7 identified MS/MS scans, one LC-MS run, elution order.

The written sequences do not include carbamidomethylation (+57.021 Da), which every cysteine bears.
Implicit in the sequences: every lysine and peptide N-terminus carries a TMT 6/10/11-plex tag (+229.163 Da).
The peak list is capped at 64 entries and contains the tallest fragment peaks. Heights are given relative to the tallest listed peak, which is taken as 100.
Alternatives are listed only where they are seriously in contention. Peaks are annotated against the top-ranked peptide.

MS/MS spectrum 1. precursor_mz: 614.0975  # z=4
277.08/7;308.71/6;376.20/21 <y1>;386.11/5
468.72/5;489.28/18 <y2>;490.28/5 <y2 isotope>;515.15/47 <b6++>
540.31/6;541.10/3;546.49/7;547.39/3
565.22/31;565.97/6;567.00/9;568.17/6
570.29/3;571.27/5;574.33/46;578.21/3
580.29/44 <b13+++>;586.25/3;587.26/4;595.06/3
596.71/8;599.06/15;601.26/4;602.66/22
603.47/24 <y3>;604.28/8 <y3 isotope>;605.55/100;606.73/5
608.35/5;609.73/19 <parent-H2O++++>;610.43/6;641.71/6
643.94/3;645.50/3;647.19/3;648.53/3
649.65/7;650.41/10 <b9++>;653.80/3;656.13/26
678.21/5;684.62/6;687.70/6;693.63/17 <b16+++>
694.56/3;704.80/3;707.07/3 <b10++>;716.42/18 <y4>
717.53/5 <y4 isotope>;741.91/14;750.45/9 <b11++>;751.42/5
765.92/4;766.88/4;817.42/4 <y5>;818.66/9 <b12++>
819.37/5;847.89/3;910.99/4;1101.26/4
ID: DRDHFQLGTLSHTLNIK
Estimated probability: 0.99
Other candidates: none in contention
Precursor mass error: +0.7 ppm; Organism: Homo sapiens

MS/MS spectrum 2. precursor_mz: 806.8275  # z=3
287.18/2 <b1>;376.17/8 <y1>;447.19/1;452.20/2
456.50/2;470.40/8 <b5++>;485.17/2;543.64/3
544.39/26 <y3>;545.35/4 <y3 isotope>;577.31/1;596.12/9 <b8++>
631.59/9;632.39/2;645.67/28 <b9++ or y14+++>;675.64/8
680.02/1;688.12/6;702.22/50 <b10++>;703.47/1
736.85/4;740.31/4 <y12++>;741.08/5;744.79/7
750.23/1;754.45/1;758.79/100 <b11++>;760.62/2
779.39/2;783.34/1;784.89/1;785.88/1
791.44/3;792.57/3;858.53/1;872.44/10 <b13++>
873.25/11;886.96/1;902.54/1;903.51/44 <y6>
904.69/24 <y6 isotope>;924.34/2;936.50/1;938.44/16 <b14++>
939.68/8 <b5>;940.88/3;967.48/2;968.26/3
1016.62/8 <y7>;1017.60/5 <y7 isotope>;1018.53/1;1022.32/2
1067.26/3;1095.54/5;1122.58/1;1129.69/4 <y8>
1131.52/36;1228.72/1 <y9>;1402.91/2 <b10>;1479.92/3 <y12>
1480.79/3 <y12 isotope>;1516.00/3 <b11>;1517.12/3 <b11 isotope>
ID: GPTPKPPGVILPMMPAK
Estimated probability: 0.99
Other candidates: none in contention
Precursor mass error: +4.0 ppm; Organism: Homo sapiens

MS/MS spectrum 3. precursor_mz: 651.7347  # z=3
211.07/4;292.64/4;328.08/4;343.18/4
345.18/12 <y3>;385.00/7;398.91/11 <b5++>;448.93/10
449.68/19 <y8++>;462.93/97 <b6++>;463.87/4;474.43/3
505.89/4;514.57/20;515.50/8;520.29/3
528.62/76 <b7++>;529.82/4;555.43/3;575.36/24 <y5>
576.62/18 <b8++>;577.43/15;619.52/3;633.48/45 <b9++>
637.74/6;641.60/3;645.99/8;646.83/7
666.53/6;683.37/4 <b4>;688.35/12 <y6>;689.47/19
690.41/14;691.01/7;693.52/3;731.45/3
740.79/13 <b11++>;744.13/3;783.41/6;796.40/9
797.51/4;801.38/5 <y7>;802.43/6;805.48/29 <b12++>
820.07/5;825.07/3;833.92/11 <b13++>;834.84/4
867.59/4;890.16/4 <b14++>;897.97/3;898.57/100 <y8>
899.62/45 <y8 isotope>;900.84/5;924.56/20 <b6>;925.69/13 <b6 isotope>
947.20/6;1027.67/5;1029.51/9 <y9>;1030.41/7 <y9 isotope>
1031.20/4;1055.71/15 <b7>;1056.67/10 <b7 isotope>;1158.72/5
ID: RLIALQMPLLTEGIR
Estimated probability: 0.99
Other candidates: none in contention
Precursor mass error: +0.8 ppm; Organism: Homo sapiens

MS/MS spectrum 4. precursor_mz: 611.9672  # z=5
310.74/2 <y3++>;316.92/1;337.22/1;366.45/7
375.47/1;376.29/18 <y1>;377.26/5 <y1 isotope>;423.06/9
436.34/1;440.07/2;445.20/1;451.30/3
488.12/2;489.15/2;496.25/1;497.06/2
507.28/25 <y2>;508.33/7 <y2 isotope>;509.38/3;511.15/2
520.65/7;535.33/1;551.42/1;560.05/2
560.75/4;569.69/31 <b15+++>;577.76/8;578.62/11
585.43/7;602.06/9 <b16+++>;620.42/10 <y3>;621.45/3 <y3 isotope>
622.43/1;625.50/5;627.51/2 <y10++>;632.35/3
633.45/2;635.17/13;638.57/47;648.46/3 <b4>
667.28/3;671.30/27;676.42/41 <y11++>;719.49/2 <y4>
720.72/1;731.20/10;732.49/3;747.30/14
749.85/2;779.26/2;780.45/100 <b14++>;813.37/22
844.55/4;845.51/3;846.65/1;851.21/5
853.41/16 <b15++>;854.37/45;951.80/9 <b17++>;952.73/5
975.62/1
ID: HLAPPGLHPVPGGVFPVPPAAVVLMK
Estimated probability: 0.90
Other candidates: none in contention
Precursor mass error: +0.7 ppm; Organism: Homo sapiens

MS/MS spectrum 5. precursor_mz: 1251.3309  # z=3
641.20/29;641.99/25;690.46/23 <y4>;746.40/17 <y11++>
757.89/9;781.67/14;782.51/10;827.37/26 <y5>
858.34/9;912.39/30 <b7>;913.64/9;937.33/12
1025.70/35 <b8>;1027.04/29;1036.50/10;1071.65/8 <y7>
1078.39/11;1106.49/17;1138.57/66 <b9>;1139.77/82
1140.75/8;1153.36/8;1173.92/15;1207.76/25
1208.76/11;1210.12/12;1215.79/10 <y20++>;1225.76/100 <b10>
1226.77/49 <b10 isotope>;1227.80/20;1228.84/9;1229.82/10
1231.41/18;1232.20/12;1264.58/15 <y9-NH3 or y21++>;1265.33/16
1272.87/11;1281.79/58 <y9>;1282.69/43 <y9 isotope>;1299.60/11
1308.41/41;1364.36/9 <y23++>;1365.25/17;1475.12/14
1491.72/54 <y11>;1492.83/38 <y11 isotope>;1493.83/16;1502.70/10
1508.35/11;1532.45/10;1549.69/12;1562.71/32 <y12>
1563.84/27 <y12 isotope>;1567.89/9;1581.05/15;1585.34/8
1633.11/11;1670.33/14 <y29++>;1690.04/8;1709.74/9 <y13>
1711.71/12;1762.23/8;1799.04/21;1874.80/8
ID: LAGLEQAILSPGQNSGNYFAPIPLEDHAENK
Estimated probability: 0.99
Other candidates: none in contention
Precursor mass error: +2.3 ppm; Organism: Homo sapiens

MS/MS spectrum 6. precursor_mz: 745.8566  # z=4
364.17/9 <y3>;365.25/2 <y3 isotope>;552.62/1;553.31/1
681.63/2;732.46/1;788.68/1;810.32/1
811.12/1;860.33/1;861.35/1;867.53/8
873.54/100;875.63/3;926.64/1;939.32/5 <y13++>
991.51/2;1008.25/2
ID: AIEDSDMLQETMEEYMNKPTF
Estimated probability: 0.90
Other candidates: none in contention
Precursor mass error: +0.5 ppm; Organism: Homo sapiens

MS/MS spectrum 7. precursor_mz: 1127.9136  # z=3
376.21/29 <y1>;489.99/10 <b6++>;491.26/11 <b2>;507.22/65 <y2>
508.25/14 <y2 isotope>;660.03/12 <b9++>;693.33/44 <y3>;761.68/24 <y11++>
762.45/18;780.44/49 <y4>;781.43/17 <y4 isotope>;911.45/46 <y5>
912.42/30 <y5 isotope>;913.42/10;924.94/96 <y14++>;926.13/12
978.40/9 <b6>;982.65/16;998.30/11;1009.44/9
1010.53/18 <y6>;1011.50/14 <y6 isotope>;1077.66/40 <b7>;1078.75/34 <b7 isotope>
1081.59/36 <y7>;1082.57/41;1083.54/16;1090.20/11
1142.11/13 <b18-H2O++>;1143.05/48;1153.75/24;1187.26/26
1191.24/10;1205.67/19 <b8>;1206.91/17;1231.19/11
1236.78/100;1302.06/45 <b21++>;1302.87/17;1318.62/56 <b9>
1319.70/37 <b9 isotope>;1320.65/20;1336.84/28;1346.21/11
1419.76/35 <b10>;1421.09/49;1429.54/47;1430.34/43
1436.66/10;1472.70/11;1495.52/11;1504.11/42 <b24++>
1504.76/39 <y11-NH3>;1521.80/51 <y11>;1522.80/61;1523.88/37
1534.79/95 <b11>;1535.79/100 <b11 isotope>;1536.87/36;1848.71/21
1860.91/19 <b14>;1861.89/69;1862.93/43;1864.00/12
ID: NFPDQFVQITDPTQPETIAVMSWMK
Estimated probability: 0.99
Other candidates: none in contention
Precursor mass error: -0.0 ppm; Organism: Homo sapiens

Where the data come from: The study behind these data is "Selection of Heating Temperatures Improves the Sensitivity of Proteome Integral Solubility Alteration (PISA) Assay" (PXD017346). The origin of the sample is Homo sapiens. The study evaluates how the choice of heating temperatures affects the sensitivity of the proteome integral solubility alteration (PISA) thermal shift assay. Human cell line lysate was treated with a ligand (here 10 mM NAD) or control, heated at selected temperatures (52 and 54 °C), and the soluble fractions were compared by TMT-based quantitative proteomics. Sample details: material: cell line lysate. The peptides come from proteins digested with trypsin. Fragmentation was carried out by CID, with Orbitrap Fusion as the instrument. Low-resolution MS/MS; allow 0.5 m/z on fragment masses.